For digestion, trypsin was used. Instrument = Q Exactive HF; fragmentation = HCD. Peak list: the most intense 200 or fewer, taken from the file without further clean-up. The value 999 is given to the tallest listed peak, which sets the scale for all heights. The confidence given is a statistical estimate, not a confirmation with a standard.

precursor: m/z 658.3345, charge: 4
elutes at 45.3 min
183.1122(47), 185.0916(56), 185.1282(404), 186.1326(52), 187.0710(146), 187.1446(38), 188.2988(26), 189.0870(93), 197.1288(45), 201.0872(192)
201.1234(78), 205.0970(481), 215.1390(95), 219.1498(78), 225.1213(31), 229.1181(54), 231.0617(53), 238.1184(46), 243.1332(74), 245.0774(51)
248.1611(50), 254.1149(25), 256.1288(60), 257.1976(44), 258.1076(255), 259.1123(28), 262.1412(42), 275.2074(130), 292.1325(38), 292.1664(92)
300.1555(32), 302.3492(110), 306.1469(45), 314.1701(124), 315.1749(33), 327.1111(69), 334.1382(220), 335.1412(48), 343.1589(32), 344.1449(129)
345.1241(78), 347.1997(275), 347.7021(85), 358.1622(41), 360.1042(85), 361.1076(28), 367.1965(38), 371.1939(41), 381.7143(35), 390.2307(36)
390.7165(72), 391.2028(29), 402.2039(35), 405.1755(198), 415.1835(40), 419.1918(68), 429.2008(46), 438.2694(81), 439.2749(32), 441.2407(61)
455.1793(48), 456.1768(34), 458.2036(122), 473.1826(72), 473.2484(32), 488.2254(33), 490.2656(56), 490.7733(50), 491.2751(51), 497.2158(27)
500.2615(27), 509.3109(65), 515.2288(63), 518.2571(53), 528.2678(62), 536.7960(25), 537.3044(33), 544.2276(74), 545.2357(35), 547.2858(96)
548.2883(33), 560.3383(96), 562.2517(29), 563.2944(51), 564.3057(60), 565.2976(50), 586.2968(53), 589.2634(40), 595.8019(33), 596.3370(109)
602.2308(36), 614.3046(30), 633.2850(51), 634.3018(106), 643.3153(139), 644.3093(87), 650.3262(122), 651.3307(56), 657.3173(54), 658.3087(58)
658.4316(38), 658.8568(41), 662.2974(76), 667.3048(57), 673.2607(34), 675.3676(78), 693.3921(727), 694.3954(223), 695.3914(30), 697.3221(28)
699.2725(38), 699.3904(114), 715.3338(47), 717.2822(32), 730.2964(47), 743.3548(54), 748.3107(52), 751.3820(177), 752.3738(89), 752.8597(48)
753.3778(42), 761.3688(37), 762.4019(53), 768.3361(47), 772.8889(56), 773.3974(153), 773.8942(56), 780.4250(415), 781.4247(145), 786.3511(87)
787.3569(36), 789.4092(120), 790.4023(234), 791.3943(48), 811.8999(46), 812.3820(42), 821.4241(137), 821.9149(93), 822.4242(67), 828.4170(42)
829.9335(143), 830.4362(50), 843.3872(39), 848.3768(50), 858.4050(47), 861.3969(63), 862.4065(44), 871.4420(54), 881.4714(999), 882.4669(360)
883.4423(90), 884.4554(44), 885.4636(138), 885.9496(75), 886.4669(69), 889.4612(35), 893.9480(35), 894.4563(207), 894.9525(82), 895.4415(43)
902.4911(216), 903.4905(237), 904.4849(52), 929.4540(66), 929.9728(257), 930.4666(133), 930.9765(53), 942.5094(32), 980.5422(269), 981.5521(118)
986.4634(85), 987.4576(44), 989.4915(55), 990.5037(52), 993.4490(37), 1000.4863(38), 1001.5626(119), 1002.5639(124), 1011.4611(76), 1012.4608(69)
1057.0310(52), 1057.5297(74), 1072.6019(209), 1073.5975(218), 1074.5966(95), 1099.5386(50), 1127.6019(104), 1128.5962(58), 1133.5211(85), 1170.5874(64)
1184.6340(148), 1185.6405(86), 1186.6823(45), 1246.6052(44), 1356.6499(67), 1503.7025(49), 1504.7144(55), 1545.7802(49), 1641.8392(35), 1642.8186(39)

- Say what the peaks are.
  275.2074	y2+
438.2694	y3+
509.3109	y4+
596.3370	y5+
693.3921	y6+
347.1997	y6++
780.4250	y7+
390.7165	y7++
881.4714	y8+
441.2407	y8++
980.5422	y9+
490.7733	y9++
1127.6019	y10+
564.3057	y10++
1184.6340	y11+
772.8889	y14++
1641.8392	y15+
821.4241	y15++
885.4636	y16++
1057.0310	y19++
828.4170	y23+++
205.0970	b2+
334.1382	b3+
405.1755	b4+
518.2571	b5+
633.2850	b6+
748.3107	b7+
861.3969	b8+
989.4915	b9+
667.3048	b12++
1503.7025	b14+
257.1976	y2-H2O+
762.4019	y7-H2O+
381.7143	y7-H2O++
730.2964	b7-H2O+
843.3872	b8-H2O+
715.3338	b13-NH3++
743.3548	b14-H2O++
306.1469	a3+
490.2656	a5+
183.1122	internal VT-H2O
185.0916	internal PS
187.0710	internal GE
189.0870	internal TS
201.0872	internal EA
201.1234	internal VT
229.1181	internal LD
231.0617	internal DD
238.1184	internal PSA-H2O
256.1288	internal PSA
258.1076	internal GEA
292.1664	internal YK
300.1555	internal ALD
327.1111	internal PSC[Carbamidomethyl]-H2O
343.1589	internal SPSA
344.1449	internal LDD
345.1241	internal PSC[Carbamidomethyl]
371.1939	internal GEAL
415.1835	internal ALDD
419.1918	internal PSAY
458.2036	internal PSC[Carbamidomethyl]L
515.2288	internal PSC[Carbamidomethyl]LG
547.2858	internal PSAYK
662.2974	internal PSC[Carbamidomethyl]LGF
259.1123	internal GEA iso1
335.1412	b3+ iso1
347.7021	y6++ iso1
439.2749	y3+ iso1
491.2751	y9++ iso1
548.2883	internal PSAYK iso1
694.3954	y6+ iso1
781.4247	y7+ iso1
862.4065	b8+ iso1
882.4669	y8+ iso1
981.5521	y9+ iso1
990.5037	b9+ iso1
1057.5297	y19++ iso1
1128.5962	y10+ iso1
1185.6405	y11+ iso1
1504.7144	b14+ iso1

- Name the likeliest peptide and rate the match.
  FGEALDDLKPSC[Carbamidomethyl]LGFVTSPSAYKK (secure)
Further peaks fit a co-eluting peptide: IAELDDEIAVLNDGLKDK/3 at m/z 657.68, with b2+ 185.1282, y2+ 262.1412, b3+ 314.1701, y3+ 390.2307, y5+ 560.3383, y6+ 675.3676, b7+ 786.3511, y7+ 789.4092, y8+ 902.4911, y9+ 1001.5626, y10+ 1072.6019